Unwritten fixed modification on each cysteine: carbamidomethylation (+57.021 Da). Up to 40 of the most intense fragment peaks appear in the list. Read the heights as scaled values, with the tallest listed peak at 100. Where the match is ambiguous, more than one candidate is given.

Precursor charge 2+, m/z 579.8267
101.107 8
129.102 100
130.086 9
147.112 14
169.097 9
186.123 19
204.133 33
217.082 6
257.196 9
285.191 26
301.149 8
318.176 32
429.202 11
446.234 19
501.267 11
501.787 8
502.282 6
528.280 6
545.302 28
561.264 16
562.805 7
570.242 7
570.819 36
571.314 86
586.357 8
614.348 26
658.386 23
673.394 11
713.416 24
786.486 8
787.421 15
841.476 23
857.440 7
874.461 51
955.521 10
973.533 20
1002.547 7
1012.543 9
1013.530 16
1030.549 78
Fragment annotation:
a1: 101.107
y1-H2O: 129.102
y1-NH3: 130.086
y1: 147.112
b2-NH3: 169.097
b2: 186.123
y2: 204.133
internal-SE: 217.082
a3: 257.196
b3: 285.191
y3-NH3: 301.149
y3: 318.176
y4: 446.234
b5: 501.267
y5-NH3: 528.280
y5: 545.302
precursor-H2O++: 570.819
precursor-NH3++: 571.314
a6: 586.357
b6: 614.348
y6: 658.386
b7: 713.416
y7: 787.421
b8: 841.476
y8-NH3: 857.440
y8: 874.461
b9: 955.521
y9: 973.533
b10: 1012.543
y10-NH3: 1013.530
y10: 1030.549
Proposed sequence: KGVSEIVQNGK, 99%
Molecular formula: C49H87N15O17
Precursor mass error: -1.4 ppm
Share of listed intensity explained: 90%
Bond coverage: 10 of 10
Source protein: Fatty acid-binding protein, liver (FABP1, P07148)
Position in protein: 36-46
Protein's organism: Homo sapiens
Neutral mass: 1157.639 Da

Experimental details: The specimen is from Homo sapiens. Spectra were acquired by HCD fragmentation.